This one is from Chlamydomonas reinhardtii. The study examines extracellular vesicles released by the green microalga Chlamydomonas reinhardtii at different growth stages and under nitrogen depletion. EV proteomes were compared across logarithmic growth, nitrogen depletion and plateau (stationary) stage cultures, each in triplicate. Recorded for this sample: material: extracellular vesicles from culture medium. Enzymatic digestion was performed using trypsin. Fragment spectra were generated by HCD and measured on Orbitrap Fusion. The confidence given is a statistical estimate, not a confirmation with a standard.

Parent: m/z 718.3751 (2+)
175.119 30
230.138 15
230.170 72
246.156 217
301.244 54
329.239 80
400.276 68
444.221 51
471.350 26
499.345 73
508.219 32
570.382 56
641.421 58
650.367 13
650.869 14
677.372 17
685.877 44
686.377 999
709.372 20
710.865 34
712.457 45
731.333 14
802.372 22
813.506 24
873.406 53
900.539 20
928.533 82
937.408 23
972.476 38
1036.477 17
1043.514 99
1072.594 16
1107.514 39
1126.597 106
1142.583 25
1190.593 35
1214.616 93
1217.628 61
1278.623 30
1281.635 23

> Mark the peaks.
precursor-CH4SO++ (686.377) | y(2) (246.156) | b(10)-CH4SO (1126.597) | y(11)-CH4SO (1043.514) | b(8) (928.533) | b(1) (329.239) | b(3) (499.345) | tag ion (230.170) | b(2) (400.276) | b(5) (641.421) | b(4) (570.382) | a(1) (301.244) | y(9)-CH4SO (873.406) | y(4)-CH4SO (444.221) | b(6) (712.457) | y(11) (1107.514) | y(10)-CH4SO (972.476) | b(10) (1190.593) | y(4) (508.219) | y(1) (175.119) | a(3) (471.350) | b(7) (813.506) | y(9) (937.408) | y(8)-CH4SO (802.372) | a(8) (900.539) | precursor-H2O++ (709.372) | y(10) (1036.477) | y(7)-CH4SO (731.333)

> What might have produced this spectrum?
  (tmt)-VAVAAATDM(ox)DAR	confident, 99%